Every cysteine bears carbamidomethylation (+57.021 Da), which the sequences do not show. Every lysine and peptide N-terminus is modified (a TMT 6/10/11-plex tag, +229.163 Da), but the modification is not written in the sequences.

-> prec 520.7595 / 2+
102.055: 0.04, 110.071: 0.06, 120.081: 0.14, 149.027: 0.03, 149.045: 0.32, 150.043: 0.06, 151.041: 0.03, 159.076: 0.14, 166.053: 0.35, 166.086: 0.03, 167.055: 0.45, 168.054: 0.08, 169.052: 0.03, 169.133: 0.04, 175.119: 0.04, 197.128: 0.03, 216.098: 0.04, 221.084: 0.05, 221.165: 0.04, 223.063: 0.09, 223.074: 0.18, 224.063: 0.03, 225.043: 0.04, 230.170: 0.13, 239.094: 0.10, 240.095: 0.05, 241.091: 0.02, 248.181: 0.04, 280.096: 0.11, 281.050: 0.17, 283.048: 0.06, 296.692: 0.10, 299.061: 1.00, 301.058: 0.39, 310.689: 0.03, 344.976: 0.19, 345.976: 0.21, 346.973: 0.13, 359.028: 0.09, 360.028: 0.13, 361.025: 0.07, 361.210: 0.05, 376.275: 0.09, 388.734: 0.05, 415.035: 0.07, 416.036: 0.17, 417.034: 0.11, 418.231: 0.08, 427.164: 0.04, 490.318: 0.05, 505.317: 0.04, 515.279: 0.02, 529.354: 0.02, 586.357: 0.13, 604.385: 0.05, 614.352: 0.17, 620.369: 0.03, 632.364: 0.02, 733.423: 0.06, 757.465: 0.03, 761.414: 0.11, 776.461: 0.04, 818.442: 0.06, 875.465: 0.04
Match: MGPVFGGM[+15.9949] [0.99]
PTMs: oxidation on M8
Error: +1.0 ppm
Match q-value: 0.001
Protein: Thiamine thiazole synthase (thi4, A0A6P1ZGD2)
Position in protein: 241-248
Species: Oceanidesulfovibrio marinus
Measured neutral mass: 1039.504 Da
Cleavage: one end was not made by the enzyme
Residues the ladder does not order: none
Annotation: 102.055 y1-CH4SO, 120.081 Imm-F, 159.076 y2-CH4SO, 166.053 y1, 216.098 y3-CH4SO, 223.074 y2, 230.170 whole tag, 280.096 y3, 361.210 b1, 418.231 b2, 427.164 y4, 515.279 b3, 586.357 a4, 614.352 b4, 733.423 a5, 761.414 b5, 818.442 b6, 875.465 b7

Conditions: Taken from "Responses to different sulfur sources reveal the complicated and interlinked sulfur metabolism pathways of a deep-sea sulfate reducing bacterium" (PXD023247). Sample source (organism): Oceanidesulfovibrio marinus. Sample details: run type: fraction series; strain: CS1; material: cells. The digestion used trypsin. Acquisition: HCD on Q Exactive Plus.